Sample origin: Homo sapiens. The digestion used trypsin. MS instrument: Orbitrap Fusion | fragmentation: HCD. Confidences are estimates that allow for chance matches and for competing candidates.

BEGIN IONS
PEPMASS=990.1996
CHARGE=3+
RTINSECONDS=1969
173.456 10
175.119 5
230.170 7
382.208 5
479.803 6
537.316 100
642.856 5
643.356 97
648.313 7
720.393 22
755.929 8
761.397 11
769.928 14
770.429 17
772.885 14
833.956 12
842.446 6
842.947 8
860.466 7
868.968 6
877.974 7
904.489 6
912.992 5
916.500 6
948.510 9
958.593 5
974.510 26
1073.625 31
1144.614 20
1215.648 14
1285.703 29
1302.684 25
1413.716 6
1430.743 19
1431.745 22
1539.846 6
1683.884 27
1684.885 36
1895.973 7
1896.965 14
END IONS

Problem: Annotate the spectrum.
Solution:
m/z 537.316: b5²⁺
m/z 643.356: b7²⁺
m/z 1684.885: y16 M+1
m/z 1073.625: b5
m/z 1285.703: b7
m/z 1683.884: y16
m/z 974.510: y8
m/z 1302.684: y12
m/z 1431.745: y13 M+1
m/z 720.393: b9²⁺
m/z 1144.614: y10
m/z 1430.743: y13
m/z 770.429: b10²⁺ M+1
m/z 1215.648: y11
m/z 1896.965: y18 M+1
m/z 769.928: b10²⁺
m/z 833.956: b11²⁺
m/z 761.397: y6
m/z 948.510: b14²⁺
m/z 842.947: y16²⁺ M+1
m/z 230.170: tag ion
m/z 860.466: y7
m/z 1895.973: y18
m/z 648.313: y5
m/z 479.803: b4²⁺
m/z 842.446: y16²⁺
m/z 1413.716: y13-NH3
m/z 958.593: b4
m/z 912.992: b13²⁺
m/z 175.119: y1
m/z 382.208: PGVQ internal

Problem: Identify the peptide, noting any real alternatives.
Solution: [+229.1629]-EK[+229.1629]LEDPDPGVQSAAVNVIC[+57.0215]ELAR (very strong, 99%)